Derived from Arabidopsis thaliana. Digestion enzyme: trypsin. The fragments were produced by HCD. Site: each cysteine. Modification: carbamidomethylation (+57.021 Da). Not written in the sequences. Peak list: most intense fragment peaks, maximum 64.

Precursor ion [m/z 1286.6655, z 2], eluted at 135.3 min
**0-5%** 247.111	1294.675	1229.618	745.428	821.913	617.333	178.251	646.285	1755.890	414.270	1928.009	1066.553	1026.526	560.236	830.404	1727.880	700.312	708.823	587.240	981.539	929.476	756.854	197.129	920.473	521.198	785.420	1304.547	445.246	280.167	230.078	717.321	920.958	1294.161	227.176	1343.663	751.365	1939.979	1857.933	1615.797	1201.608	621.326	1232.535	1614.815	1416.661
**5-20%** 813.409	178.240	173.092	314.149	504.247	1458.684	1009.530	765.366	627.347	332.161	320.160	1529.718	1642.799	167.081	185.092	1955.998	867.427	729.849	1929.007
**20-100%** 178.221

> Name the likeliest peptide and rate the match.
ILREDGEPVGYNDALITVLPSFPG
Confidence: 0.99

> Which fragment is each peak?
173.09 y2+ | 227.18 b2+ | 314.15 internal PSF-H2O | 320.16 y3+ | 332.16 internal PSF | 445.25 internal LPSF | 504.25 y5+ | 617.33 y6+ | 627.35 b5+ | 646.29 internal PVGYND | 729.85 b13++ | 756.85 b14-NH3++ | 765.37 b14++ | 785.42 a7+ | 813.41 b7+ | 821.91 b15++ | 981.54 a9+ | 1009.53 b9+ | 1026.53 b19-NH3++ | 1066.55 b10+ | 1229.62 b11+ | 1343.66 b12+ | 1458.68 b13+ | 1529.72 b14+ | 1614.82 a15+ | 1642.80 b15+ | 1755.89 b16+ | 1928.01 a18+ | 1929.01 a18+ M+1 | 1956.00 b18+

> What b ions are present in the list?
b2, b5, b7, b9, b10, b11, b12, b13, b14, b15, b16 and b18.

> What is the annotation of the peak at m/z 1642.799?
Ion: b15+. m/z: 1642.799. Corresponds to the first 15 residues (ILREDGEPVGYNDAL), charge 1+.

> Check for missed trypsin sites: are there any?
1, namely after R3.